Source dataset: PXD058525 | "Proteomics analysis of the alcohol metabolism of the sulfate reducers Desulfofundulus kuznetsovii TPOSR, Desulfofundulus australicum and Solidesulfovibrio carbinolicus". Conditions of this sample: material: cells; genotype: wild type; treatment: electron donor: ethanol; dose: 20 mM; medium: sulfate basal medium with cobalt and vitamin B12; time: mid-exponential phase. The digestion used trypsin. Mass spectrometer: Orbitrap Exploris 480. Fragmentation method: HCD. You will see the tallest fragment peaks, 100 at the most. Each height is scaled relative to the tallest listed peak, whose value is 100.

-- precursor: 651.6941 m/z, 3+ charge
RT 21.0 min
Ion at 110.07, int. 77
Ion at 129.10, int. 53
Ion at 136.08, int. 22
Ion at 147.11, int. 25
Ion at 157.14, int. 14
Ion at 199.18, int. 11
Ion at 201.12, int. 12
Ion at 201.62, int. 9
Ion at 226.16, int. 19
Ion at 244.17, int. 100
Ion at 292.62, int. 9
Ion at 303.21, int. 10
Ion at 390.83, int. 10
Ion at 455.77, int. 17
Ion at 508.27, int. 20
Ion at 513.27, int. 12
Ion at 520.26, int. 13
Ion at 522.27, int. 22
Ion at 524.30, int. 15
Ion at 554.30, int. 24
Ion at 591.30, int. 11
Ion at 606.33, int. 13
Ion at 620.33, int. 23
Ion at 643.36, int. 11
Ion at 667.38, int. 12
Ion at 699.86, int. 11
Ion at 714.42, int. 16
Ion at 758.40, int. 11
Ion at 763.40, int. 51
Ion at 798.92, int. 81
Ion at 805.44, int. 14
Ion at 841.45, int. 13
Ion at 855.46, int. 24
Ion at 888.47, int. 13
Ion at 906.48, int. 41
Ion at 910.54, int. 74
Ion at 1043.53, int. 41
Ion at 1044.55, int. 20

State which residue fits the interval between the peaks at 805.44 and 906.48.
A gap of 101.04 fits threonine (T), residue mass 101.05.

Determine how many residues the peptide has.
A total of 18 residues.

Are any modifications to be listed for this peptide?
Yes, it carries deamidation on N4.

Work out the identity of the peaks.
244.17 -> y2 | 798.92 -> b15++ | 110.07 -> imm H | 910.54 -> y9 | 129.10 -> y1-H2O | 763.40 -> b14++ | 906.48 -> b8 | 1043.53 -> b9 | 147.11 -> y1 | 554.30 -> PVTGQA internal | 855.46 -> b16++ | 620.33 -> b11++ | 522.27 -> b9++ | 226.16 -> y2-H2O | 455.77 -> y9++ | 714.42 -> y7 | 524.30 -> y10++ | 805.44 -> b7 | 520.26 -> b4 | 888.47 -> b8-H2O | 513.27 -> b9-H2O++ | 201.12 -> VT internal | 591.30 -> b5

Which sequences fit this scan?
#1 RFTN(+0.98)ALTTHPVTGQALPK, 95%

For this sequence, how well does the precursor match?
Theoretical m/z = 651.6899, thus error = +6.4 ppm.

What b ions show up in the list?
b4, b5, b7, b8, b9, b11, b14, b15 and b16.